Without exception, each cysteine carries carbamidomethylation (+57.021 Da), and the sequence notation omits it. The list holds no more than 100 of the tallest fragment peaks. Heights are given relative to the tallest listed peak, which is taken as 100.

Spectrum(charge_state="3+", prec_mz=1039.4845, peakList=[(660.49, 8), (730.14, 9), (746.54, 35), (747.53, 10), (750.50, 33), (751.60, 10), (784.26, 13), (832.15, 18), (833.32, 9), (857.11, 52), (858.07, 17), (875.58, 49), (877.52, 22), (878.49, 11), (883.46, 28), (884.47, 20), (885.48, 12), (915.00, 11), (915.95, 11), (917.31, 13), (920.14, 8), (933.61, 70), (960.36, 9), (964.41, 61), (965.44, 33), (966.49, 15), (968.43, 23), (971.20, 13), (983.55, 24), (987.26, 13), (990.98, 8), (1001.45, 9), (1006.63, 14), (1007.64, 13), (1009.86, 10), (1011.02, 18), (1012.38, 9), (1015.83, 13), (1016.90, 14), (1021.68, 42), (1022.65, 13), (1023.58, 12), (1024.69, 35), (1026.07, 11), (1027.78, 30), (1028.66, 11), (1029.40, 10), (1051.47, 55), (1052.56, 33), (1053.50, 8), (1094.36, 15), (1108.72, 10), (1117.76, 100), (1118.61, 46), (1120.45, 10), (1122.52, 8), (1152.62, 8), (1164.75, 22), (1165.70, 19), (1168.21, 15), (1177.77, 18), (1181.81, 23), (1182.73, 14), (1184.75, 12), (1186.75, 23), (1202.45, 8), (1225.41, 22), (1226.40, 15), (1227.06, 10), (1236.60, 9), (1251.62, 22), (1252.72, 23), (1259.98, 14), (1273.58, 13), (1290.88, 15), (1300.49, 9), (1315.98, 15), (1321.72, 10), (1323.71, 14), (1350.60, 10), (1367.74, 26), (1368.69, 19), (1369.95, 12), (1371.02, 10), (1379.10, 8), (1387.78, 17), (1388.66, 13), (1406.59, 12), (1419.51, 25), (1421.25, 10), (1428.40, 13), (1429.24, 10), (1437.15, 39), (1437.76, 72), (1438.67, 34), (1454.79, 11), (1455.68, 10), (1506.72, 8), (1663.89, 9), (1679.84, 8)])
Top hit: TSSSSSMSKPGSGSVSPDQASISSMSSTGAVPK (prob. 99%)
Modifications: none
Molecular formula: C124H210N36O53S2
Precursor error: +1.0 ppm
Bond coverage: 15 of 32
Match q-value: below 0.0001
Species: Magallana gigas
Observed mass: 3115.432 Da
Order not fixed by the main ion series: T1-S3, S8-K9, P10-V15, P17-A20, S26-T28, G29-A30, P32-K33
Fragment annotation: [(746.54, "y8"), (747.53, "y8 iso1"), (832.15, "y17++"), (875.58, "y18++"), (877.52, "y9"), (878.49, "y9 iso1"), (883.46, "b9"), (884.47, "b9 iso1"), (933.61, "b20++"), (964.41, "y10"), (965.44, "y10 iso1"), (1024.69, "b22-H2O++"), (1051.47, "y11"), (1052.56, "y11 iso1"), (1117.76, "y24++"), (1164.75, "y12"), (1165.70, "y12 iso1"), (1225.41, "y26++"), (1251.62, "y13"), (1290.88, "y27++"), (1323.71, "b28++"), (1367.74, "b15"), (1368.69, "b15 iso1"), (1387.78, "b30++"), (1421.25, "y30++"), (1437.15, "b31++"), (1454.79, "b16"), (1455.68, "b16 iso1")]

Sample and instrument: The sample under study is from Magallana gigas. Recorded for this sample: material: gill mitochondria; extract: phosphoprotein-enriched mitochondrial proteins. Enzymatic digestion was performed using trypsin. Fragments were measured at unit resolution, so match them within 0.5 m/z.